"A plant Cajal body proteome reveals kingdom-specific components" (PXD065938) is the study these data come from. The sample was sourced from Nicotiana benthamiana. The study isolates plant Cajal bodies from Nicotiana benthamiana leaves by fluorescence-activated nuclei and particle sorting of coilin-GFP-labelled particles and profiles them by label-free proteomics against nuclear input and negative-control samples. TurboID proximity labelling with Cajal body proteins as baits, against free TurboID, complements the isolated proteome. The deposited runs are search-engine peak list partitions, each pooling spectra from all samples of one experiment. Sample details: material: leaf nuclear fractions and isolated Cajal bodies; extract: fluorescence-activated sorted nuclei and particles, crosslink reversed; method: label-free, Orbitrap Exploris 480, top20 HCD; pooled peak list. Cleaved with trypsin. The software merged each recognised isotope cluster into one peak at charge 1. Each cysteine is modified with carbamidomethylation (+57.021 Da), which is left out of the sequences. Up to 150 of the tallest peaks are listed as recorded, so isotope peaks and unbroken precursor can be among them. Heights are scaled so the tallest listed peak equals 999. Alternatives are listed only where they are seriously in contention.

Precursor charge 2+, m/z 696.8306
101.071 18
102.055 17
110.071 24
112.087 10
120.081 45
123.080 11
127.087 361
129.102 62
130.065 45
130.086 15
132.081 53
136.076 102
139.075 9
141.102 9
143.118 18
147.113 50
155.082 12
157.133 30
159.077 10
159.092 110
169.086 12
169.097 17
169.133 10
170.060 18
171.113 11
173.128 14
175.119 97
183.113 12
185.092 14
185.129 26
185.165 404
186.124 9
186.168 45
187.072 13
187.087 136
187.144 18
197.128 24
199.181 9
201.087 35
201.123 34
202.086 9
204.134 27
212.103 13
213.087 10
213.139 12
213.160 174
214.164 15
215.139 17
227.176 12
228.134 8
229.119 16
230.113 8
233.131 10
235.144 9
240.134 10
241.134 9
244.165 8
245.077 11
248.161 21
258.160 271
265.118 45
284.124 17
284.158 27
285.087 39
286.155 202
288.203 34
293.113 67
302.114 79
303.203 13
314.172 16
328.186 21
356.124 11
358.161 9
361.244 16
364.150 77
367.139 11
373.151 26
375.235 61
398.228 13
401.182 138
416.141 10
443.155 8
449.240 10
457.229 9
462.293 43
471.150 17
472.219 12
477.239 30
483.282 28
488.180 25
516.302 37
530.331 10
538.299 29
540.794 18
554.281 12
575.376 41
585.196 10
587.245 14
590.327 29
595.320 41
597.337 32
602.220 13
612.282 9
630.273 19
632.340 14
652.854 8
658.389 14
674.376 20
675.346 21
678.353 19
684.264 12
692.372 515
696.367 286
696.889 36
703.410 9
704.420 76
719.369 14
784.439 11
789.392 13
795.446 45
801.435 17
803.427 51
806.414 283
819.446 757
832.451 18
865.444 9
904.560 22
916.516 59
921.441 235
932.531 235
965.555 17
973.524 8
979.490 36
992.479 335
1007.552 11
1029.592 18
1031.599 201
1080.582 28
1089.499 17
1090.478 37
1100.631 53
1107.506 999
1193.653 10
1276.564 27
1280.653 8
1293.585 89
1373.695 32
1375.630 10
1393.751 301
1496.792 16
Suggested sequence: VWDADNPGYSLR
Certainty: 99%
Modified residues: none
Mass error: -0.2 ppm
Explained intensity: 47%
Bond coverage: 11 of 11
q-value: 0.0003
Measured neutral mass: 1391.647 Da
Order not fixed by the main ion series: none
Fragment matches:
y1 +R 175.12
y2 +L 288.20
y3 +S 375.24
y4 +Y 538.30
y5 +G 595.32
y6 +P 692.37
y7 +N 806.41
y8 +D 921.44
y9 +A 992.48
y10 +D 1107.51
y11 +W 1293.59
b2 +VW 286.16
b3 +D 401.18
b4 +A 472.22
b5 +D 587.25
y6-NH3 675.35
y7-NH3 789.39
y10-H2O 1089.50
y10-NH3 1090.48
y11-NH3 1276.56
b6-NH3 684.26
a2 258.16
int(PG-CO) 127.09
int(PG) 155.08
int(DA-CO) 159.08
int(SL-CO) 173.13
int(SL-H2O) 183.11
int(DA) 187.07
int(SL) 201.12
int(NP) 212.10
int(WD) 302.11
int(WDA) 373.15
int(DADN) 416.14
int(WDAD) 488.18
Imm-R-NH3 112.09
Imm-Y 136.08
Imm-W 159.09